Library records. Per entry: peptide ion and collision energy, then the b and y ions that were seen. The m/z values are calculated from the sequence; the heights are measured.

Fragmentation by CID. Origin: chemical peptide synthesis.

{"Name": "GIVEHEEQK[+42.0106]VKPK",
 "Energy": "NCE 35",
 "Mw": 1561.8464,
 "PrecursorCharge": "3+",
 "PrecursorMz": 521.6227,
 "peakList": [[171.113,3,"b2"],[244.166,3,"y2"],[270.181,2,"b3"],[321.221,1,"y5++"],[372.261,3,"y3"],[385.250,2,"y6++"],[449.771,1,"y7++"],[471.329,5,"y4"],[514.293,3,"y8++"],[546.770,4,"b9++"],[582.822,17,"y9++"],[641.434,5,"y5"],[647.344,20,"y10++"],[660.351,2,"b11++"],[665.325,1,"b6"],[696.878,100,"y11++"],[708.878,2,"b12++"],[794.368,3,"b7"],[922.427,2,"b8"],[1191.600,1,"b10"]]}

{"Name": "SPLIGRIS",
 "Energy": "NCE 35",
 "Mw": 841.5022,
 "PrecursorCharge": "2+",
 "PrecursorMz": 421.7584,
 "peakList": [[185.092,9,"b2"],[219.134,2,"y2"],[298.176,36,"b3"],[312.695,5,"b6++"],[329.716,21,"y6++"],[369.237,13,"b7++"],[375.235,3,"y3"],[378.242,25,"y7++"],[411.260,35,"b4"],[432.257,100,"y4"],[468.282,1,"b5"],[545.341,46,"y5"],[624.383,4,"b6"],[658.425,28,"y6"],[737.467,3,"b7"]]}

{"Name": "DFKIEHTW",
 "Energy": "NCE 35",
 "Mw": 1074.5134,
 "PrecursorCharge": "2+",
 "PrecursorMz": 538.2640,
 "peakList": [[205.097,7,"y1"],[263.103,4,"b2"],[306.145,20,"y2"],[385.695,4,"b6++"],[391.198,4,"b3"],[407.216,21,"y6++"],[436.219,29,"b7++"],[443.204,9,"y3"],[480.751,100,"y7++"],[504.282,11,"b4"],[572.246,9,"y4"],[633.324,7,"b5"],[685.330,25,"y5"],[770.383,30,"b6"],[813.425,12,"y6"],[871.431,14,"b7"]]}

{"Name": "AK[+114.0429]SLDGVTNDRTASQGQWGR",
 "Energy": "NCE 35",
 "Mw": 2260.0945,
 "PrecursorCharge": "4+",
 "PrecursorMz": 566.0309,
 "peakList": [[175.119,1,"y1"],[201.111,2,"b3++"],[209.614,1,"y3++"],[232.140,7,"y2"],[273.643,3,"y4++"],[302.154,5,"y5++"],[314.182,5,"b2"],[315.166,2,"b5++"],[343.677,2,"b6++"],[366.183,5,"y6++"],[382.864,1,"y10+++"],[393.211,22,"b7++"],[401.214,4,"b3"],[409.699,9,"y7++"],[418.220,38,"y3"],[421.206,2,"y11+++"],[443.735,29,"b8++"],[445.217,2,"y8++"],[458.232,1,"b12+++"],[459.220,4,"y12+++"],[481.911,6,"b13+++"],[492.903,67,"y13+++"],[495.741,3,"y9++"],[500.757,5,"b9++"],[510.922,12,"b14+++"],[514.298,3,"b4"],[525.926,5,"y14+++"],[544.933,17,"y15+++"],[546.278,21,"y4"],[553.608,16,"b15+++"],[572.615,10,"b16+++"],[573.792,6,"y10++"],[583.275,1,"y16+++"],[603.300,42,"y5"],[615.301,19,"b17+++"],[629.325,6,"b5"],[631.305,12,"y11++"],[636.321,5,"b11++"],[649.980,3,"y18+++"],[677.328,17,"b18+++"],[686.347,24,"b6"],[688.327,35,"y12++"],[696.335,3,"b19+++"],[722.363,36,"b13++"],[730.693,18,"y19+++"],[731.358,17,"y6"],[738.851,100,"y13++"],[765.879,19,"b14++"],[785.415,24,"b7"],[788.385,1,"y14++"],[816.896,1,"y15++"],[818.390,4,"y7"],[829.908,19,"b15++"],[858.419,4,"b16++"],[874.409,2,"y16++"],[886.463,2,"b8"],[922.448,6,"b17++"]]}

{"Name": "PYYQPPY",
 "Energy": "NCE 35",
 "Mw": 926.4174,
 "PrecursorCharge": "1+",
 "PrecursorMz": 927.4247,
 "peakList": [[279.134,13,"y2"],[376.187,100,"y3"],[424.187,6,"b3"],[504.245,4,"y4"],[552.245,40,"b4"],[649.298,21,"b5"],[667.309,2,"y5"],[746.351,2,"b6"]]}

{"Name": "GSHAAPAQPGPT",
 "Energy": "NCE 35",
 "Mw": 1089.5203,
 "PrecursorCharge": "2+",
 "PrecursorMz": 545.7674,
 "peakList": [[217.118,10,"y2"],[274.140,1,"y3"],[353.157,5,"b4"],[371.193,86,"y4"],[424.194,18,"b5"],[486.238,6,"b11++"],[499.251,4,"y5"],[592.284,3,"b7"],[667.341,17,"y7"],[720.342,100,"b8"],[738.378,2,"y8"],[874.417,8,"b10"]]}

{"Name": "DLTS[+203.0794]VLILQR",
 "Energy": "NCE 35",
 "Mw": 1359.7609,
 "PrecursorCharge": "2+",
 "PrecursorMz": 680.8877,
 "peakList": [[229.118,7,"b2"],[303.178,39,"y2"],[416.262,100,"y3"],[516.308,35,"y7++"],[529.346,83,"y4"],[566.832,15,"y8++"],[623.374,2,"y9++"],[642.430,91,"y5"],[719.346,6,"b5"],[741.498,27,"y6"],[832.430,5,"b6"],[945.514,6,"b7"],[1031.609,1,"y7"],[1058.598,3,"b8"],[1132.657,2,"y8"],[1186.656,10,"b9"]]}

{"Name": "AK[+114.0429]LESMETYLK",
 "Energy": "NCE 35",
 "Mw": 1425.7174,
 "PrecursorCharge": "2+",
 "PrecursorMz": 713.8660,
 "peakList": [[260.197,3,"y2"],[314.182,16,"b2"],[387.694,1,"b6++"],[423.260,16,"y3"],[427.266,24,"b3"],[502.740,1,"b8++"],[524.308,14,"y4"],[556.309,13,"b4"],[557.278,3,"y9++"],[584.271,4,"b9++"],[640.813,1,"b10++"],[643.341,8,"b5"],[653.350,11,"y5"],[678.347,19,"y10++"],[774.381,6,"b6"],[784.391,15,"y6"],[871.423,35,"y7"],[903.424,7,"b7"],[1000.466,54,"y8"],[1004.472,9,"b8"],[1113.550,100,"y9"],[1167.535,7,"b9"],[1280.619,10,"b10"]]}

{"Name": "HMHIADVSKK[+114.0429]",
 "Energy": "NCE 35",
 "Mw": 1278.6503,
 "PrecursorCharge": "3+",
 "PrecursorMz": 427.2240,
 "peakList": [[203.586,5,"b3++"],[260.128,60,"b4++"],[261.156,12,"y1"],[269.107,13,"b2"],[288.179,11,"y4++"],[295.647,80,"b5++"],[345.693,7,"y5++"],[353.160,76,"b6++"],[381.211,14,"y6++"],[389.251,100,"y2"],[402.695,37,"b7++"],[406.166,77,"b3"],[437.753,7,"y7++"],[446.211,9,"b8++"],[476.283,59,"y3"],[506.283,9,"y8++"],[510.258,22,"b9++"],[519.250,32,"b4"],[571.803,11,"y9++"],[575.351,41,"y4"],[590.287,9,"b5"],[690.378,84,"y5"],[705.314,14,"b6"],[761.415,28,"y6"],[804.382,2,"b7"],[874.499,2,"y7"],[891.414,2,"b8"]]}

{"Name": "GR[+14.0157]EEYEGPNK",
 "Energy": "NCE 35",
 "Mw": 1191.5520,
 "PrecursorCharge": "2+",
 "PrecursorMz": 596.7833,
 "peakList": [[228.146,2,"b2"],[261.156,4,"y2"],[357.188,3,"b3"],[358.208,8,"y3"],[415.230,58,"y4"],[466.709,3,"b8++"],[483.214,2,"y8++"],[486.231,14,"b4"],[523.731,2,"b9++"],[544.273,7,"y5"],[568.273,7,"y9++"],[649.294,17,"b5"],[707.336,11,"y6"],[778.337,100,"b6"],[835.358,50,"b7"],[836.378,12,"y7"],[932.411,3,"b8"],[965.421,9,"y8"],[1046.454,19,"b9"]]}

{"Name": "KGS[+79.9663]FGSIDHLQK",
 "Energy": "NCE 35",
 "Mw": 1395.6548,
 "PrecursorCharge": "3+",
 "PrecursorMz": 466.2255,
 "peakList": [[147.113,18,"y1"],[177.065,1,"b3++"],[186.124,12,"b2"],[250.599,2,"b4++"],[263.161,56,"y4++"],[275.171,12,"y2"],[279.110,10,"b5++"],[320.674,28,"y5++"],[322.626,6,"b6++"],[353.122,10,"b3"],[377.216,22,"y6++"],[379.168,4,"b7++"],[388.255,33,"y3"],[420.732,15,"y7++"],[436.681,10,"b8++"],[449.243,47,"y8++"],[500.190,4,"b4"],[505.211,37,"b9++"],[522.777,45,"y9++"],[525.314,31,"y4"],[557.212,27,"b5"],[561.753,20,"b10++"],[606.276,12,"y10++"],[625.782,100,"b11++"],[634.787,52,"y11++"],[640.341,57,"y5"],[644.244,17,"b6"],[753.425,7,"y6"],[757.328,6,"b7"],[840.457,9,"y7"],[872.355,10,"b8"],[897.479,2,"y8"],[1009.414,3,"b9"],[1122.498,1,"b10"]]}

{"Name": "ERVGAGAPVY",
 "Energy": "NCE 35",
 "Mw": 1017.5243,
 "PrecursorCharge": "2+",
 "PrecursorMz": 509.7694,
 "peakList": [[182.081,32,"y1"],[281.150,2,"y2"],[286.151,4,"b2"],[321.172,2,"b7++"],[369.698,28,"b8++"],[378.202,100,"y3"],[385.219,2,"b3"],[419.233,58,"b9++"],[442.241,2,"b4"],[445.248,1,"y9++"],[449.239,5,"y4"],[570.299,4,"b6"],[577.298,2,"y6"],[634.320,3,"y7"],[641.337,99,"b7"],[733.388,7,"y8"],[738.389,2,"b8"],[837.458,54,"b9"]]}

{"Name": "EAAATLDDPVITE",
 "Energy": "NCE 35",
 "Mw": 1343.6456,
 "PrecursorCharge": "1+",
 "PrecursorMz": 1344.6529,
 "peakList": [[557.293,3,"b6"],[558.313,26,"y5"],[672.320,4,"b7"],[673.340,8,"y6"],[787.347,23,"b8"],[788.367,4,"y7"],[884.400,2,"b9"],[901.451,5,"y8"],[983.468,43,"b10"],[1002.499,10,"y9"],[1073.536,7,"y10"],[1096.552,100,"b11"],[1144.573,6,"y11"],[1197.600,43,"b12"],[1215.610,6,"y12"]]}